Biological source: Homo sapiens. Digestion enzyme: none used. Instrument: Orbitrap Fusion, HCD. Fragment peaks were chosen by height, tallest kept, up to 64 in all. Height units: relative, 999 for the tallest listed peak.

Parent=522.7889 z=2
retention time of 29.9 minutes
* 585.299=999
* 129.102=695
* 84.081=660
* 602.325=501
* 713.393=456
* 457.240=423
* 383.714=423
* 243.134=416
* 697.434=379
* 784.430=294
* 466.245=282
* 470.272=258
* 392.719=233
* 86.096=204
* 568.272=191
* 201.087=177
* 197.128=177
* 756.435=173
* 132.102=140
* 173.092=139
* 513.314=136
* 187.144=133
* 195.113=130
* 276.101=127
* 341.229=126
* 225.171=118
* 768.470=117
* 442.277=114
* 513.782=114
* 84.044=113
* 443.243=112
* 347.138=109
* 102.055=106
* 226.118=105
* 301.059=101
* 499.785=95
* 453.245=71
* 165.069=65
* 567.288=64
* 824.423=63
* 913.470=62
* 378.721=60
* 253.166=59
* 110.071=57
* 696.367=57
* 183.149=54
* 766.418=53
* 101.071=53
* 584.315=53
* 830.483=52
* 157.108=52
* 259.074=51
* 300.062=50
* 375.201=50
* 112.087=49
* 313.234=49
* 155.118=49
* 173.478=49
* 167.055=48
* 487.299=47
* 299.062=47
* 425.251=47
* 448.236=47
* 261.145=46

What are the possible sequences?
RLAEDKAEL, probability 99%

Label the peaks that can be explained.
* 84.044 = imm(E-H2O)
* 84.081 = imm(K-NH3)
* 86.096 = imm(L/I)
* 102.055 = imm(E)
* 112.087 = imm(R-NH3)
* 132.102 = y1
* 173.092 = AE-CO internal
* 201.087 = AE internal
* 243.134 = y2-H2O
* 253.166 = b2-NH3
* 261.145 = y2
* 313.234 = a3
* 341.229 = b3
* 383.714 = b7-H2O++
* 392.719 = b7++
* 442.277 = a4
* 448.236 = b8-H2O++
* 453.245 = b4-NH3
* 457.240 = b8++
* 470.272 = b4
* 513.782 = parent-H2O++
* 567.288 = b5-H2O
* 568.272 = b5-NH3
* 585.299 = b5
* 696.367 = b6-NH3
* 713.393 = b6
* 756.435 = a7
* 766.418 = b7-H2O
* 784.430 = b7
* 913.470 = b8

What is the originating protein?
Centrosome and spindle pole-associated protein 1 (CSPP1, Q1MSJ5), residues 51 to 59.